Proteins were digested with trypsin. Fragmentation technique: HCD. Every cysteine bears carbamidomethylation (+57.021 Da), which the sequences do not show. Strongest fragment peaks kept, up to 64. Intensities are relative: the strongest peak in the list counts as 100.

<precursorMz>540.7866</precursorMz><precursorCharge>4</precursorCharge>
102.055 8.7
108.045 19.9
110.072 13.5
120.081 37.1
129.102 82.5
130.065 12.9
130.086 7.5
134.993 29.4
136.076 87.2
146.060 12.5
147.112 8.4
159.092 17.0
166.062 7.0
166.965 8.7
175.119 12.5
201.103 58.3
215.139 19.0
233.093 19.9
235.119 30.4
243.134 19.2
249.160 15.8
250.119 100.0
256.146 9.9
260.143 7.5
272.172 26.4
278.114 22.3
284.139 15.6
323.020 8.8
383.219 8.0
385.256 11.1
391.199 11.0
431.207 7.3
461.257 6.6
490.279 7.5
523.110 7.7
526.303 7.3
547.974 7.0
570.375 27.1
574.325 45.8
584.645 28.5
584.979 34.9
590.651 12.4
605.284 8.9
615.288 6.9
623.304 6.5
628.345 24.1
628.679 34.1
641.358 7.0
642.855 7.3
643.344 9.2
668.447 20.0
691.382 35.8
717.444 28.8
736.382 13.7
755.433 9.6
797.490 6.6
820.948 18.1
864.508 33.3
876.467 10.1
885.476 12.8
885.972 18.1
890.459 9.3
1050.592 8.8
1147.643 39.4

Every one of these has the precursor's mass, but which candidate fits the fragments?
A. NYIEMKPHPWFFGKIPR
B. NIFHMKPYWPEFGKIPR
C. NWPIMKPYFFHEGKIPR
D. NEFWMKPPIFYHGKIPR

A, sequence NYIEMKPHPWFFGKIPR. Ion matches (b and y): 20 for A, 5 for B, 4 for C and 6 for D.

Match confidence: near certain
Annotated peaks: 102.055 immonium E; 110.072 immonium H; 120.081 immonium F; 136.076 immonium Y; 159.092 immonium W; 175.119 y1; 215.139 internal-IE-CO; 235.119 internal-PH; 243.134 internal-IE; 250.119 a2; 256.146 internal-PW-CO; 260.143 internal-MK; 272.172 y2; 278.114 b2; 284.139 internal-PW; 383.219 y9 3+; 385.256 y3; 391.199 b3; 431.207 internal-PWF; 461.257 y11 3+; 570.375 y5; 574.325 y9 2+; 590.651 y14 3+; 628.345 y15 3+; 628.679 y15 3+ 13C; 642.855 y10 2+; 691.382 y11 2+; 717.444 y6; 755.433 y12 2+; 820.948 y13 2+; 864.508 y7; 876.467 y14-H2O 2+; 885.476 y14 2+; 885.972 y14 2+ 13C; 1050.592 y8; 1147.643 y9